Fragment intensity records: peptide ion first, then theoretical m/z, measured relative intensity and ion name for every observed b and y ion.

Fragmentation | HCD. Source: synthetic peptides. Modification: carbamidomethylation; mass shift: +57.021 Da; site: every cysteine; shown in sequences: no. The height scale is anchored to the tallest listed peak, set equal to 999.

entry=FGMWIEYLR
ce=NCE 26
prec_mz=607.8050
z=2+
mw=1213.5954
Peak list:
175.119=70 [y1]
205.097=230 [b2]
288.203=50 [y2]
336.138=220 [b3]
440.240=80 [y6^2]
451.266=160 [y3]
505.760=120 [y7^2]
522.217=190 [b4]
580.309=629 [y4]
635.301=70 [b5]
693.393=999 [y5]
764.344=20 [b6]
879.472=939 [y6]
1010.513=150 [y7]
1067.534=280 [y8]
$$$$

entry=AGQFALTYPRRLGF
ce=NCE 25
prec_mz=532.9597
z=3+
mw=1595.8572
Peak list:
129.066=100 [b2]
166.086=180 [y1]
257.124=170 [b3]
404.193=40 [b4]
454.759=40 [y7^2]
475.230=20 [b5]
505.283=140 [y8^2]
561.825=220 [y9^2]
597.343=529 [y10^2]
670.877=999 [y11^2]
716.396=50 [b13^2]
734.907=150 [y12^2]
763.417=180 [y13^2]
$$$$

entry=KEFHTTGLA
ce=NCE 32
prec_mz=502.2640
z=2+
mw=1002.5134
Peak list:
203.139=380 [y2]
258.145=80 [b2]
260.160=80 [y3]
271.640=50 [b4^2]
322.164=90 [b5^2]
361.208=40 [y4]
372.687=120 [b6^2]
401.198=799 [b7^2]
405.213=130 [b3]
457.740=599 [b8^2]
462.256=70 [y5]
542.272=500 [b4]
599.315=180 [y6]
643.320=190 [b5]
744.367=120 [b6]
746.383=180 [y7]
801.389=999 [b7]
875.426=140 [y8]
914.473=190 [b8]
$$$$

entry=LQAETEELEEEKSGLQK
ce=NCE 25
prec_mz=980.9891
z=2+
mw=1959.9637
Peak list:
147.113=80 [y1]
242.150=549 [b2]
275.171=150 [y2]
313.187=260 [b3]
388.255=60 [y3]
442.230=230 [b4]
445.277=180 [y4]
532.309=300 [y5]
543.277=80 [b5]
660.404=190 [y6]
672.320=110 [b6]
760.378=140 [y13^2]
787.365=50 [b14^2]
789.446=240 [y7]
801.362=220 [b7]
824.899=270 [y14^2]
860.418=999 [y15^2]
907.936=160 [b16^2]
914.447=170 [b8]
918.489=300 [y8]
924.447=190 [y16^2]
1043.489=130 [b9]
1047.532=450 [y9]
1160.616=360 [y10]
1172.532=120 [b10]
1289.658=310 [y11]
1301.574=100 [b11]
1418.701=240 [y12]
1429.669=50 [b12]
1516.701=110 [b13]
1519.749=380 [y13]
1573.723=50 [b14]
1648.791=120 [y14]
1686.807=140 [b15]
1719.828=430 [y15]
1814.865=40 [b16]
$$$$

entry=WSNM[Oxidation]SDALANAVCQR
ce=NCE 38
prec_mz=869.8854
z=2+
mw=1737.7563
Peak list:
175.119=290 [y1]
274.119=80 [b2]
303.178=110 [y2]
388.162=100 [b3]
463.208=410 [y3]
562.277=230 [y4]
633.314=330 [y5]
747.357=490 [y6]
818.394=999 [y7]
931.478=490 [y8]
1002.515=559 [y9]
1117.542=300 [y10]
1204.574=450 [y11]
1351.609=20 [y12]
$$$$

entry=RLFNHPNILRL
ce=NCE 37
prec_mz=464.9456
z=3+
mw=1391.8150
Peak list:
132.102=126 [y1]
270.192=63 [b2]
288.203=116 [y2]
334.685=84 [b5^2]
363.237=147 [y6^2]
401.287=231 [y3]
417.261=105 [b3]
440.233=63 [b7^2]
514.371=263 [y4]
531.304=999 [b4]
628.414=662 [y5]
668.363=379 [b5]
725.467=715 [y6]
$$$$

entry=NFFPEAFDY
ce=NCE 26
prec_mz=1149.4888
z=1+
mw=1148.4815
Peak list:
262.119=100 [b2]
297.108=30 [y2]
409.187=270 [b3]
444.177=10 [y3]
506.240=20 [b4]
515.214=30 [y4]
635.282=30 [b5]
706.320=130 [b6]
741.309=999 [y6]
853.388=70 [b7]
888.377=190 [y7]
968.415=20 [b8]
$$$$

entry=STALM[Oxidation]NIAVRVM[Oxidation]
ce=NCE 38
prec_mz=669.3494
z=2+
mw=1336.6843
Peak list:
166.053=106 [y1]
189.087=176 [b2]
260.124=353 [b3]
265.122=106 [y2]
373.208=118 [b4]
421.223=376 [y3]
483.249=12 [y8^2]
520.291=270 [y4]
591.328=999 [y5]
634.286=12 [b6]
704.412=270 [y6]
818.455=447 [y7]
965.491=141 [y8]
1078.575=24 [y9]
$$$$

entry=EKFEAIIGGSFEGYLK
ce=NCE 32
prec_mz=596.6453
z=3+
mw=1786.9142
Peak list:
147.113=110 [y1]
258.145=90 [b2]
260.197=100 [y2]
303.150=40 [b5^2]
359.692=10 [b6^2]
378.700=30 [y6^2]
405.213=30 [b3]
423.260=50 [y3]
480.282=250 [y4]
534.256=30 [b4]
535.779=30 [y10^2]
605.293=180 [b5]
609.324=250 [y5]
718.377=460 [b6]
756.393=190 [y6]
831.461=30 [b7]
843.425=130 [y7]
900.446=270 [y8]
945.504=20 [b9]
957.468=999 [y9]
1070.552=140 [y10]
$$$$